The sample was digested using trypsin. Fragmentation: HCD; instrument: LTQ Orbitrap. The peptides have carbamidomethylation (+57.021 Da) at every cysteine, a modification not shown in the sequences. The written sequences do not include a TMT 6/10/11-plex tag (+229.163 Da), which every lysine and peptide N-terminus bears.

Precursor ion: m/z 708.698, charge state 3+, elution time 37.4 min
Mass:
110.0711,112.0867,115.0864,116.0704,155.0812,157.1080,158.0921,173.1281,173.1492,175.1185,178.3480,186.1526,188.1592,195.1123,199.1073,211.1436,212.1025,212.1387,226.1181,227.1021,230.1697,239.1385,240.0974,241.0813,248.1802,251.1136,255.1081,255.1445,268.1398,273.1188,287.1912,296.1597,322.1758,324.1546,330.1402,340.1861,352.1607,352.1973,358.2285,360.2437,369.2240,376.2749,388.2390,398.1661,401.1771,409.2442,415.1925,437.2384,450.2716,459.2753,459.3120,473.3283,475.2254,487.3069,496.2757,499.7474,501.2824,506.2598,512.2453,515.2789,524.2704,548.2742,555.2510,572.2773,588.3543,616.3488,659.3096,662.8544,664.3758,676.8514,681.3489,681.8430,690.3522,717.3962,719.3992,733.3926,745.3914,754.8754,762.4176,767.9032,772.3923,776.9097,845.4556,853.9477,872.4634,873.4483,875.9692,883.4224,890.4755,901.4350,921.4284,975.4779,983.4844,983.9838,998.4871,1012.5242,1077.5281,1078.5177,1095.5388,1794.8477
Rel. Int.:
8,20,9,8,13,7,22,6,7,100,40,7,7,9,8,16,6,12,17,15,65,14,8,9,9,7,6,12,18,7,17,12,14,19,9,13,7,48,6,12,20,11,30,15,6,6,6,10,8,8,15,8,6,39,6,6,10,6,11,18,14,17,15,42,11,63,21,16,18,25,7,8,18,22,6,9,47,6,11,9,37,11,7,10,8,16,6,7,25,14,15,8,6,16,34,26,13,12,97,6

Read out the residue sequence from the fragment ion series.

The neutral mass of the precursor (m/z 708.698, 3+) is 2123.072 Da.

From a start of water plus a proton (19.018), the y ions read from the C-terminal end:
y1 175.1185: +156.1007 = R
y? 475.2254: +300.1069 = possibly H + Y, or N + W (order not shown)
y? 572.2773: +97.0519 = P
y? 659.3096: +87.0323 = S
y? 772.3923: +113.0827 = L/I
y? 901.4350: +129.0427 = E
y? 998.4871: +97.0521 = P
y? 1095.5388: +97.0517 = P
Last y -> MH+ (whole peptide): 1028.54 = an unresolved gap

b fragments, read from the N-terminus, starting with one proton (1.007):
b1 287.1912: +286.1839 = G with the terminal +229.16
b2 388.2390: +101.0478 = T
b3 487.3069: +99.0679 = V
b4 616.3488: +129.0419 = E
b5 745.3914: +129.0426 = E
b6 873.4483: +128.0569 = Q

The complement of y 1095.5388 lies 156.10 from b 873.4483: R

From these steps alone: GTVEEQRPPELSP[gap 300.1069]R. Read L as L or I.

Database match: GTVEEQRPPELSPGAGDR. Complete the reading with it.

GAGD weighs 300.107, for the gap of 300.1069.
Whole peptide: calculated 2123.081 Da, measured 2123.072.

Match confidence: firm, 99%
Marked peaks: 112.09: immonium R-NH3; 155.08: internal PG; 157.11: y1-H2O; 158.09: y1-NH3; 175.12: y1; 195.11: internal PP; 199.11: internal PE-CO; 226.12: internal PGA; 227.10: internal PE; 230.17: whole tag; 273.12: y2-NH3; 287.19: b1; 322.18: internal PEL-H2O; 324.15: internal PPE; 330.14: y3-NH3; 340.19: internal PEL; 360.24: a2; 388.24: b2; 398.17: internal PGAGD; 401.18: y4-NH3; 437.24: internal PPEL; 459.31: a3; 475.23: y5; 487.31: b3; 499.75: y10²⁺; 515.28: b7²⁺; 524.27: internal PPELS; 548.27: y11²⁺; 555.25: y6-NH3; 572.28: y6; 588.35: a4; 616.35: b4; 659.31: y7; 676.85: b10²⁺; 681.35: y13-H2O²⁺; 681.84: y13-NH3²⁺; 690.35: y13²⁺; 717.40: a5; 733.39: b11²⁺; 745.39: b5; 754.88: y14²⁺; 767.90: b12-H2O²⁺; 772.39: y8; 776.91: b12²⁺; 845.46: a6; 853.95: b14²⁺; 873.45: b6; 883.42: y9-H2O; 901.44: y9; 998.49: y10; 1012.52: b7-NH3; 1077.53: y11-H2O; 1078.52: y11-NH3; 1095.54: y11